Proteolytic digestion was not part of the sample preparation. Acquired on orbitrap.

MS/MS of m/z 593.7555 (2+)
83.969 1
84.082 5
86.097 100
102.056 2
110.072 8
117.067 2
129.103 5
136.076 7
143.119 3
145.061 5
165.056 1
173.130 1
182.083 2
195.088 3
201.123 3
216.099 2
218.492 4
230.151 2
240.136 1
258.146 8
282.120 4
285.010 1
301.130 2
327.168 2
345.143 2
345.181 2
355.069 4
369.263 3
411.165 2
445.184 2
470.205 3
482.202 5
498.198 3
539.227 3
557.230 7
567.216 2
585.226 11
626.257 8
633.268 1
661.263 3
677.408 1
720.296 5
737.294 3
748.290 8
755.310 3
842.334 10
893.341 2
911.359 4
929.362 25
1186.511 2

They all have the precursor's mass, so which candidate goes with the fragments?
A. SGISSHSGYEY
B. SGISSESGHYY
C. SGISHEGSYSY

B
Matched b and y ions per candidate: 7 for A, 11 for B and 6 for C.

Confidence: 99%
Fragment matches:
- y1, 182.083
- y2, 345.143
- y3, 482.202
- y4, 539.227
- y5, 626.257
- y6, 755.310
- y7, 842.334
- y8, 929.362
- b2, 145.061
- b3, 258.146
- b4, 345.181
- y6-H2O, 737.294
- y8-H2O, 911.359
- b3-H2O, 240.136
- b4-H2O, 327.168
- a2, 117.067
- a3, 230.151
- precursor, 1186.511
- internal IS-CO, 173.130
- internal GH, 195.088
- internal IS, 201.123
- internal SGH, 282.120
- internal HY, 301.130
- internal ESGH, 411.165
- internal SGHY, 445.184
- imm L/I, 86.097
- imm E, 102.056
- imm H, 110.072
- imm Y, 136.076